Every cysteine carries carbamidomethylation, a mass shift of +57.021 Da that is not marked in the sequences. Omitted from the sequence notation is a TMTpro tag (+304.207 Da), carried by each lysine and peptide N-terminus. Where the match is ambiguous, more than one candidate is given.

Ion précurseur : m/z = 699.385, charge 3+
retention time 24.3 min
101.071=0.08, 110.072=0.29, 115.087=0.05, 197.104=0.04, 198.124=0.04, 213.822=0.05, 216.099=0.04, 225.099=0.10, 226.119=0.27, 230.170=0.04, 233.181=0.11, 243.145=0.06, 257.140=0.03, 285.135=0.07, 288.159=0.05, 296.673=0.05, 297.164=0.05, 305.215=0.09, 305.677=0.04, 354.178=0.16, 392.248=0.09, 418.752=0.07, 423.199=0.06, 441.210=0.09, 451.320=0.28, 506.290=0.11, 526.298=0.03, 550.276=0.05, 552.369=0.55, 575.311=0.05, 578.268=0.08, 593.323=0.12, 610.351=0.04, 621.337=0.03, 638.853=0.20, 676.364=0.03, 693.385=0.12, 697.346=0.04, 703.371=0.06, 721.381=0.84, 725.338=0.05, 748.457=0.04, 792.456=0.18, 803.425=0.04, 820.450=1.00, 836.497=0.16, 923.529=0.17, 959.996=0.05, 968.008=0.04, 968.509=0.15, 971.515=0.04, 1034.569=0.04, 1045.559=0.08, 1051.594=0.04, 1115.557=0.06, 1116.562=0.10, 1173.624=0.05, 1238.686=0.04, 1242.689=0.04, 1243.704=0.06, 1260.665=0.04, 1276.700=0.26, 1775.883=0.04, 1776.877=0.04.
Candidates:
1. SNSQVPQQSHFTK, probability 99%
Chemical formula: C79[13C]14H148N22[15N]4O28; Intensity explained: 80%; Bonds covered: 10 of 12; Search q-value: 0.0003; Protein: Transcription termination factor 2 (TTF2, Q9UNY4); Neutral mass: 2095.133 Da; Order not fixed by the main ion series: P6-Q7, H10-F11
Labelled peaks:
101.071=0.08 <immonium Q>, 110.072=0.29 <immonium H>, 115.087=0.05 <unassigned>, 197.104=0.04 <internal SH-CO>, 198.124=0.04 <internal PQ-CO>, 213.822=0.05 <unassigned>, 216.099=0.04 <internal SQ>, 225.099=0.10 <internal SH>, 226.119=0.27 <internal PQ>, 230.170=0.04 <unassigned>, 233.181=0.11 <unassigned>, 243.145=0.06 <unassigned>, 257.140=0.03 <internal HF-CO>, 285.135=0.07 <internal HF>, 288.159=0.05 <unassigned>, 296.673=0.05 <unassigned>, 297.164=0.05 <unassigned>, 305.215=0.09 <whole tag>, 305.677=0.04 <unassigned>, 354.178=0.16 <internal PQQ>, 392.248=0.09 <b1>, 418.752=0.07 <y4^2>, 423.199=0.06 <unassigned>, 441.210=0.09 <internal PQQS>, 451.320=0.28 <y1>, 506.290=0.11 <b2>, 526.298=0.03 <y6^2>, 550.276=0.05 <unassigned>, 552.369=0.55 <y2>, 575.311=0.05 <b3-H2O>, 578.268=0.08 <internal PQQSH>, 593.323=0.12 <b3>, 610.351=0.04 <unassigned>, 621.337=0.03 <unassigned>, 638.853=0.20 <y8^2>, 676.364=0.03 <unassigned>, 693.385=0.12 <precursor-H2O^3>, 697.346=0.04 <unassigned>, 703.371=0.06 <b4-H2O>, 721.381=0.84 <b4>, 725.338=0.05 <internal PQQSHF>, 748.457=0.04 <unassigned>, 792.456=0.18 <a5>, 803.425=0.04 <b5-NH3>, 820.450=1.00 <b5>, 836.497=0.16 <y4>, 923.529=0.17 <y5>, 959.996=0.05 <unassigned>, 968.008=0.04 <unassigned>, 968.509=0.15 <unassigned>, 971.515=0.04 <unassigned>, 1034.569=0.04 <y6-NH3>, 1045.559=0.08 <b7>, 1051.594=0.04 <y6>, 1115.557=0.06 <unassigned>, 1116.562=0.10 <unassigned>, 1173.624=0.05 <b8>, 1238.686=0.04 <unassigned>, 1242.689=0.04 <unassigned>, 1243.704=0.06 <unassigned>, 1260.665=0.04 <unassigned>, 1276.700=0.26 <y8>, 1775.883=0.04 <unassigned>, 1776.877=0.04 <unassigned>.

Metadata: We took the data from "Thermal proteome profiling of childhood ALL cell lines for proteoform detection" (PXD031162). This one is from Homo sapiens. The digestion used trypsin. Acquisition details: instrument Q Exactive HF, fragmentation HCD.